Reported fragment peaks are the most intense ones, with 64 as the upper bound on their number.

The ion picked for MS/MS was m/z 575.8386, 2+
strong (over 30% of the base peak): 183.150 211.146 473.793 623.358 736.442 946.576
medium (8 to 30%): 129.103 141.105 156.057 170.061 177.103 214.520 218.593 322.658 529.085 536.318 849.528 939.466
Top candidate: GFPLLSIFTR [99%]
PTMs: none
Mass error: +7.0 ppm
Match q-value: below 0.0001
Residues the ladder does not order: G1-F2, I7-R10
Labelled peaks: 536.318 (y4), 623.358 (y5 +S), 736.442 (y6 +L), 849.528 (y7 +L), 946.576 (y8 +P), 473.793 (y8²⁺), 177.103 (a2), 183.150 (internal-PL-CO), 211.146 (internal-PL)

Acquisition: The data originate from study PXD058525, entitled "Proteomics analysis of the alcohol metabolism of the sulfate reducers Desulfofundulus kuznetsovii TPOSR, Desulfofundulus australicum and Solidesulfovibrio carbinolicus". Conditions of this sample: material: cells; genotype: wild type; treatment: electron donor: methanol; dose: 20 mM; medium: sulfate basal medium with cobalt and vitamin B12; time: mid-exponential phase. Enzymatic digestion was performed using trypsin. Acquisition details: instrument Orbitrap Exploris 480, fragmentation HCD.